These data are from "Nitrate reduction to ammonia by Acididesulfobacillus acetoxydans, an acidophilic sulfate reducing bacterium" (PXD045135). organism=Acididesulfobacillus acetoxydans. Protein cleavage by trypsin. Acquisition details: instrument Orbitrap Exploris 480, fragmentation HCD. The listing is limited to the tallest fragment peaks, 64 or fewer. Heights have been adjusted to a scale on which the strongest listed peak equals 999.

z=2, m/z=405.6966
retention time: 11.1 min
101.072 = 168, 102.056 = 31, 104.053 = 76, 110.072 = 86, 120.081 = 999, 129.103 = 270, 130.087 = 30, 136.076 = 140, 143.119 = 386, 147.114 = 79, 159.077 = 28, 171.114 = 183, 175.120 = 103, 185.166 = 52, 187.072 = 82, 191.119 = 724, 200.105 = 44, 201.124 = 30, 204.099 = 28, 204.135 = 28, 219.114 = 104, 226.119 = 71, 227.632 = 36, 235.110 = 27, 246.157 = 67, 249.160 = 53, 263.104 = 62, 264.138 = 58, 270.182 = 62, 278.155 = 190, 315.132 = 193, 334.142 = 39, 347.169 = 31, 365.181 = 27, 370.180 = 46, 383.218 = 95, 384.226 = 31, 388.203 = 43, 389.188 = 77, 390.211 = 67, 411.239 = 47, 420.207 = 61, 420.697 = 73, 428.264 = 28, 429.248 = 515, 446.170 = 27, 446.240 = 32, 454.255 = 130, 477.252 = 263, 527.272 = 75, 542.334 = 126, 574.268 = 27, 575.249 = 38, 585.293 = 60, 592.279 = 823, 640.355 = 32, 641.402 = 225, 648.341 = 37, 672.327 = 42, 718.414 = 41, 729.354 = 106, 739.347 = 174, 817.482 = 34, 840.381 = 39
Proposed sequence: AFDAQMK (95%)
PTMs: none
Chemical formula: C35H55N9O11S
Theoretical neutral mass: 809.3742 Da
Error: +5.5 ppm
Explained intensity: 58%
Cleavages seen: 5 of 6
Protein: Bacterial extracellular solute-binding protein (DEACI_0577, A0A8S0XBP5)
Residues: 58-64
Measured neutral mass: 809.379 Da
Order not shown by the fragments: A4-Q5
Fragment matches: [(147.114, "y1+"), (278.155, "y2+"), (477.252, "y4+"), (592.279, "y5+"), (739.347, "y6+"), (370.180, "y6++"), (219.114, "b2+"), (334.142, "b3+"), (129.103, "y1-H2O+"), (130.087, "y1-NH3+"), (388.203, "y3-H2O+"), (389.188, "y3-NH3+"), (574.268, "y5-H2O+"), (575.249, "y5-NH3+"), (191.119, "a2+"), (159.077, "int. DA-CO"), (187.072, "int. DA"), (200.105, "int. AQ"), (235.110, "int. FD-CO"), (263.104, "int. FD"), (315.132, "int. DAQ"), (446.170, "int. DAQM"), (101.072, "Imm-Q"), (104.053, "Imm-M"), (120.081, "Imm-F")]
Further peaks fit a co-eluting peptide: LYKQDIQGSMAHAR, charge 4, m/z 405.21; its peaks: y1+ 175.120, y2+ 246.157, y3+ 383.218, y4+ 454.255, y5+ 585.293, b5+ 648.341, y6+ 672.327, y7+ 729.354